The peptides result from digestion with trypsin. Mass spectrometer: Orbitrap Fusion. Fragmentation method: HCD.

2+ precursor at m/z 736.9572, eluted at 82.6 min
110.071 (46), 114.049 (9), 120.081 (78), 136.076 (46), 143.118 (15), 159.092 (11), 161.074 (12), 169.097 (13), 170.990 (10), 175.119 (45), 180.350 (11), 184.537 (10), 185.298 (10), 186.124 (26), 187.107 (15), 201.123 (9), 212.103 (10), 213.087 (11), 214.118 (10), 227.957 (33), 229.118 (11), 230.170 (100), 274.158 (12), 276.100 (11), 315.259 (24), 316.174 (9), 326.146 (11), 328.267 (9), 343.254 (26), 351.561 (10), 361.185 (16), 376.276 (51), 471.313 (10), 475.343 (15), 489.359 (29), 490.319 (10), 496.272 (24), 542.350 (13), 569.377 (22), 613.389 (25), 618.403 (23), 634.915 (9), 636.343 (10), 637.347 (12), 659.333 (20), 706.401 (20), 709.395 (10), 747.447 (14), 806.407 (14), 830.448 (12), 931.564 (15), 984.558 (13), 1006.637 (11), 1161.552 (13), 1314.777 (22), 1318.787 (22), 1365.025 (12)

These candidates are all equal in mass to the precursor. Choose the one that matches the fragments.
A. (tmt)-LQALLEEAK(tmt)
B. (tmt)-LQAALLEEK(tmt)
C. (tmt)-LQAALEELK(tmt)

Candidate C. A count of matched b and y ions gives 5 for A, 7 for B and 10 for C.

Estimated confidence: confident
Fragment annotation: 230.170 = intact tag; 315.259 = a1; 343.254 = b1; 376.276 = y1; 471.313 = b2; 489.359 = y2; 542.350 = b3; 613.389 = b4; 618.403 = y3; 747.447 = y4; 931.564 = y6; 984.558 = b7